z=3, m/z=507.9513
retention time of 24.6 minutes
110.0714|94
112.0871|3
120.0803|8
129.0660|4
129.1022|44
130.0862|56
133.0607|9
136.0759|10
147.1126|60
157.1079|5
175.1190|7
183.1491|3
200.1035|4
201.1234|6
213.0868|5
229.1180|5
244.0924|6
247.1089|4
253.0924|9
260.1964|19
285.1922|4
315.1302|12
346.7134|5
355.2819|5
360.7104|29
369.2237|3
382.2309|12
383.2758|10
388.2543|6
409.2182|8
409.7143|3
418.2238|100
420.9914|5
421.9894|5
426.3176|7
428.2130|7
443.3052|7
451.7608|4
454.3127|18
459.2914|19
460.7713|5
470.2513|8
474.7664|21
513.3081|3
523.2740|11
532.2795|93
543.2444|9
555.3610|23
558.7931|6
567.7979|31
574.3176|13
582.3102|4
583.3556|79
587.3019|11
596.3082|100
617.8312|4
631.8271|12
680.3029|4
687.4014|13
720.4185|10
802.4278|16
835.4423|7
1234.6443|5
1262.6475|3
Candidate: RLIAEHDLDAGAIK
Certainty: near certain
Chemical formula: C66H112N20O21 | Matched intensity: 88% | Bond coverage: 11 of 13 | Residues whose order the peaks leave open: R1-I3
Annotated peaks: H immonium 110.0714; R-NH3 immonium 112.0871; int. AG 129.0660; y1-H2O 129.1022; y1-NH3 130.0862; y1 147.1126; int. AGA 200.1035; int. DL-CO 201.1234; int. DL 229.1180; int. DAG 244.0924; int. HD 253.0924; y2 260.1964; int. DAGA 315.1302; a3 355.2819; b6²⁺ 360.7104; b3 383.2758; y4 388.2543; b7-H2O²⁺ 409.2182; b7-NH3²⁺ 409.7143; b7²⁺ 418.2238; a4 426.3176; b4 454.3127; y5 459.2914; y9²⁺ 470.2513; b8²⁺ 474.7664; b9-H2O²⁺ 523.2740; b9²⁺ 532.2795; a5 555.3610; b10-H2O²⁺ 558.7931; b10²⁺ 567.7979; y6 574.3176; b5 583.3556; b11-H2O²⁺ 587.3019; b11²⁺ 596.3082; b12²⁺ 631.8271; y7 687.4014; b6 720.4185; y8 802.4278; b7 835.4423; y12-H2O 1234.6443; b12 1262.6475

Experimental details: Proteolytic enzyme: trypsin. Acquired on Q Exactive with HCD.